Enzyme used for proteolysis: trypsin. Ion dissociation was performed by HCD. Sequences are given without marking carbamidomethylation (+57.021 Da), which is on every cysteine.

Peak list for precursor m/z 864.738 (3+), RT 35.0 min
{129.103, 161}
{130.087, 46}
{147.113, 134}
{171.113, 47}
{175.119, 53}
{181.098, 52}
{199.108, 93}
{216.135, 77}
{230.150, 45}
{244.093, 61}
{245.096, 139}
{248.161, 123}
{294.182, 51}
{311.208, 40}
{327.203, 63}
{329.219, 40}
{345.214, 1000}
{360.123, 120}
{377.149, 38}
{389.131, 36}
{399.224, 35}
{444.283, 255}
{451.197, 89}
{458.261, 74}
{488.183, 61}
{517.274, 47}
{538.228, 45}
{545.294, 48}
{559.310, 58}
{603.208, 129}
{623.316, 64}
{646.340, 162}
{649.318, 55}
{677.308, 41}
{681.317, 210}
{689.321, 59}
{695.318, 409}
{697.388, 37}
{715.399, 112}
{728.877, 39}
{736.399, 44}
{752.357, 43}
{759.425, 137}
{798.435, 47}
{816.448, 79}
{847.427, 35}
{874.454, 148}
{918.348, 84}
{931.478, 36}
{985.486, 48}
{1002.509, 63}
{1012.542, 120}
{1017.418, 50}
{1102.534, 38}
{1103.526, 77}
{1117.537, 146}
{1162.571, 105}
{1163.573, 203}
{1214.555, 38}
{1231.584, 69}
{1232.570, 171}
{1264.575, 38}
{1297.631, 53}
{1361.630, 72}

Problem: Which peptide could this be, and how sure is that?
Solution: SKLESGLTNGDEPM[Oxidation]DQDLSDVPTK [very high, 99%]

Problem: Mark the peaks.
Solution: 129.103 (y1-H2O); 130.087 (y1-NH3); 147.113 (y1); 171.113 (GL internal); 199.108 (b2-NH3); 216.135 (b2); 230.150 (y2-H2O); 244.093 (DQ internal); 245.096 (PM[Oxidation] internal); 248.161 (y2); 311.208 (b3-H2O); 327.203 (y3-H2O); 329.219 (b3); 345.214 (y3); 360.123 (PM[Oxidation]D internal); 444.283 (y4); 458.261 (b4); 488.183 (PM[Oxidation]DQ internal); 545.294 (b5); 559.310 (y5); 603.208 (PM[Oxidation]DQD internal); 646.340 (y6); 649.318 (y12-CH4SO^2+); 681.317 (y12^2+); 697.388 (b7-H2O); 715.399 (b7); 759.425 (y7); 798.435 (b8-H2O); 816.448 (b8); 874.454 (y8); 985.486 (y9-NH3); 1002.509 (y9); 1102.534 (b11); 1117.537 (y10); 1214.555 (b12-NH3); 1231.584 (b12); 1264.575 (y11); 1297.631 (y12-CH4SO); 1361.630 (y12)